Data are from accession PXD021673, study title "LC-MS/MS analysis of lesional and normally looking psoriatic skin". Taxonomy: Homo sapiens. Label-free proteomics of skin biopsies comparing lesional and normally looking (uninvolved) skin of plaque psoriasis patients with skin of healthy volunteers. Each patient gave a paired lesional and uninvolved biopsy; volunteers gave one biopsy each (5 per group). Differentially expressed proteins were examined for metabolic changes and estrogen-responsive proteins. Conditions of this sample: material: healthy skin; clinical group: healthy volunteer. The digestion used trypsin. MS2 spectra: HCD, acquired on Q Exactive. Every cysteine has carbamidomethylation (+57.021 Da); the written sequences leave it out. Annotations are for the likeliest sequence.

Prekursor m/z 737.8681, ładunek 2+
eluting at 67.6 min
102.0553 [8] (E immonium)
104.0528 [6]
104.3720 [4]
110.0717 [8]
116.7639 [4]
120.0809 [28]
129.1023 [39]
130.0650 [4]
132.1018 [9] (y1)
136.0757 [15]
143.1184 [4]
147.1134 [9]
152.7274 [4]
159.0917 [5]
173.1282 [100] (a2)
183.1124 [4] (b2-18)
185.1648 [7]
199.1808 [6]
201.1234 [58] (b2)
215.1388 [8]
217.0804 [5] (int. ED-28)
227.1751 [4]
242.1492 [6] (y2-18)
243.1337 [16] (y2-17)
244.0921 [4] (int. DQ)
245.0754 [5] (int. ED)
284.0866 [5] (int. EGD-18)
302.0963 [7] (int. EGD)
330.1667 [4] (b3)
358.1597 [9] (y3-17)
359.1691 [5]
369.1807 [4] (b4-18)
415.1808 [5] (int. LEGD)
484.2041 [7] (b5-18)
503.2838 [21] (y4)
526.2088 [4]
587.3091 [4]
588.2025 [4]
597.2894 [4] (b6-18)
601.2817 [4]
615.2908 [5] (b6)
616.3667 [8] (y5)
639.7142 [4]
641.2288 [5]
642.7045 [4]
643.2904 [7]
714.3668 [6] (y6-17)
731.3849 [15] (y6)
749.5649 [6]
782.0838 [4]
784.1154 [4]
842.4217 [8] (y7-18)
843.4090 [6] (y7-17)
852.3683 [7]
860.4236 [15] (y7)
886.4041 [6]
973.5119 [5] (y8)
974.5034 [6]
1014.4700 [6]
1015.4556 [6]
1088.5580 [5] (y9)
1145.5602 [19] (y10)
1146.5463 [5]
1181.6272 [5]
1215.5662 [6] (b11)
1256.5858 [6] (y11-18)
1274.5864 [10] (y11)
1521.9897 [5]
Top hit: SLEGDLEDLKDQI
Probability: 0.99
Other possibilities: none
Modified residues: none
Chemical formula: C62H103N15O26
Precursor mass error: +1.2 ppm
Intensity explained: 61%
Backbone bonds with an ion: 10 of 12
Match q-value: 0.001
Source protein: Lamin-B1 (LMNB1, P20700)
Position in protein: 158-170
Species: Homo sapiens
Neutral mass: 1473.722 Da
Termini: one end was not made by the enzyme
Order taken from the database: S1-L2, K10-D11